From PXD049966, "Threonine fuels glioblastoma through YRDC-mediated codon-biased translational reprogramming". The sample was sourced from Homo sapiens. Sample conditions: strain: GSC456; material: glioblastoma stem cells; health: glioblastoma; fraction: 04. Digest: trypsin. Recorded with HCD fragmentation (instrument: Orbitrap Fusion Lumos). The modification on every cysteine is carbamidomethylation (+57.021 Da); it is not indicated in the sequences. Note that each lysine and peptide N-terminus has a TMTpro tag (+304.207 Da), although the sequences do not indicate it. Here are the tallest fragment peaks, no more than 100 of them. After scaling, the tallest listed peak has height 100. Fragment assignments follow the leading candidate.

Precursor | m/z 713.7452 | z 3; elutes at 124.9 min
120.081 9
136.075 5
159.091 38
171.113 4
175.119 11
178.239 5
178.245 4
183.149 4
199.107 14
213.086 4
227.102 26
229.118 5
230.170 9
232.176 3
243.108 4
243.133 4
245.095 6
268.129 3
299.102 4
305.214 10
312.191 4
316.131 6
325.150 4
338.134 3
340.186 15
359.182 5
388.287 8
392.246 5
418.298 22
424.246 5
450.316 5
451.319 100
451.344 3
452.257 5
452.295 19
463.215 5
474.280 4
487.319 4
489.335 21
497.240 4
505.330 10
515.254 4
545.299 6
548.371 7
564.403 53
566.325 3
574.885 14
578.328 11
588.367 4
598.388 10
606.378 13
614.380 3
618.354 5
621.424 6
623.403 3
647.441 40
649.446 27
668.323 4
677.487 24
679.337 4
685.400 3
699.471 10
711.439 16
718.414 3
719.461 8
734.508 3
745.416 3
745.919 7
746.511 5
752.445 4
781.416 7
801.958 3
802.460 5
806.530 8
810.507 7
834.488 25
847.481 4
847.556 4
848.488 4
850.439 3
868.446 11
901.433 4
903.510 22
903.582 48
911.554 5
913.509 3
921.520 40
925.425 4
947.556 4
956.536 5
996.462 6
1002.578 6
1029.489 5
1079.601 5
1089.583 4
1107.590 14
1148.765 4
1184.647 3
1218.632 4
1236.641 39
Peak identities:
451.319 y1 +K
564.403 y2 +L
677.487 y3 +L
806.530 y4 +E
903.582 y5 +P
452.295 y5++
392.246 b1 +S
505.330 b2 +L
606.378 b3 +T
719.461 b4 +L
834.488 b5 +D
921.520 b6 +S
1107.590 b7 +W
1236.641 b8 +E
487.319 b2-H2O
588.367 b3-H2O
903.510 b6-H2O
1089.583 b7-H2O
1218.632 b8-H2O
1079.601 a7
199.107 int EP-CO
227.102 int EP
229.118 int LD
243.133 int EL
316.131 int WE
340.186 int PEL
159.091 immonium W
305.214 tag ion
Peptide call: SLTLDSWEPELLK
Confidence: near certain, 99%
Modified residues: only the fixed ones
Monoisotopic mass: 2138.2120 Da
Precursor error: +0.8 ppm
Share of listed intensity explained: 55%
Cleavages seen: 12 of 12
Protein: Arf-GAP with coiled-coil, ANK repeat and PH domain-containing protein 3 (ACAP3, Q96P50)
Species: Homo sapiens
Neutral mass: 2138.214 Da